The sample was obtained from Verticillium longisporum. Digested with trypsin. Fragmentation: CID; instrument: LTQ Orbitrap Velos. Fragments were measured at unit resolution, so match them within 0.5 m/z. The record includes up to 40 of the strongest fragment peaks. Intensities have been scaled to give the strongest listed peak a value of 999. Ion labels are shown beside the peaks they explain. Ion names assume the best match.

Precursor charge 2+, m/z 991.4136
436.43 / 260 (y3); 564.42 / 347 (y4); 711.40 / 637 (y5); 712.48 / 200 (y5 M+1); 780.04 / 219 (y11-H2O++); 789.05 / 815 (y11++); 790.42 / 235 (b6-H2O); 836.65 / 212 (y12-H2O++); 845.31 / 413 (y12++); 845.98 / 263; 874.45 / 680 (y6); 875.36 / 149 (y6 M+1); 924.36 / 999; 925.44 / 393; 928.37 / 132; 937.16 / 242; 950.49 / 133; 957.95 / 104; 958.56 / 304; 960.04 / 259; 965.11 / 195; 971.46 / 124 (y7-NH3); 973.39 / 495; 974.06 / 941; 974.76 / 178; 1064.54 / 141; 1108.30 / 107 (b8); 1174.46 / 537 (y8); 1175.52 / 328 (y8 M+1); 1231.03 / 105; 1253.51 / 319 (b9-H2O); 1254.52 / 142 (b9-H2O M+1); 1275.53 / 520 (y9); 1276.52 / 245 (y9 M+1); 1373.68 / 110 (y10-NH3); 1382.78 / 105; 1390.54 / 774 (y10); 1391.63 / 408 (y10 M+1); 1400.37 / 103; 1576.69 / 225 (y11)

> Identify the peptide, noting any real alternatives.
{"EYLWDTWNYM[Oxidation]QC[Carbamidomethyl]TR": 0.99}

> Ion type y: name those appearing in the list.
y3, y4, y5, y6, y8, y9, y10, y11 and y12.